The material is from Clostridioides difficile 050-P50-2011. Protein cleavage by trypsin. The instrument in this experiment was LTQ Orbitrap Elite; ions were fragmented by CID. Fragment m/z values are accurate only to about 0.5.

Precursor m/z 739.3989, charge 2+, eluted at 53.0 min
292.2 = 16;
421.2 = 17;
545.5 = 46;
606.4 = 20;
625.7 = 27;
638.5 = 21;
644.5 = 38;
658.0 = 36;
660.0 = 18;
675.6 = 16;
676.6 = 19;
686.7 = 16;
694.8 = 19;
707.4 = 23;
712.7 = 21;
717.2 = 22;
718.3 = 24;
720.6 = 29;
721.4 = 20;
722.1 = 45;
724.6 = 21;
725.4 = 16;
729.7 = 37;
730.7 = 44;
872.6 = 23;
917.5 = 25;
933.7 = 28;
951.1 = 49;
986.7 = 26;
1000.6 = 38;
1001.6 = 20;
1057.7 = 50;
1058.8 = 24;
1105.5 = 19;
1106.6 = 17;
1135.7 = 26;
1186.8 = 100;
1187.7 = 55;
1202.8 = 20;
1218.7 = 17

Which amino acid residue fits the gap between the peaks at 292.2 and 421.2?
A residue mass of 129.0, that of glutamate (E), matches the observed gap of 129.0.

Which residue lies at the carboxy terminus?
Lysine (K)

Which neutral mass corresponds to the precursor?
1476.783 Da [(m/z − 1.00728) × 2].

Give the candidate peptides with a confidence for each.
YKEANEVVGDIIK [confident, 99%]

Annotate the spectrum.
b2 = 292.2, b3 = 421.2, y5 = 545.5, b5 = 606.4, y6 = 644.5, y12(2+) = 658.0, a6 = 707.4, b6-NH3 = 718.3, parent-H2O(2+) = 730.7, y8 = 872.6, b8 = 933.7, y9 = 986.7, y10 = 1057.7, y10 isotope = 1058.8, b10 = 1105.5, y11 = 1186.8, y11 isotope = 1187.7, b11 = 1218.7

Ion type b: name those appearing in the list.
b2, b3, b5, b8, b10 and b11.

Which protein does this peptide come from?
Pyruvate carboxylase (pycA, A0AAX3H520), residues 859 to 871; the same sequence is also encoded elsewhere (other genes: 1).

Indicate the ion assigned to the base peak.
Ion y11 is the peak at m/z 1186.8: the last 11 residues (EANEVVGDIIK), charge 1+.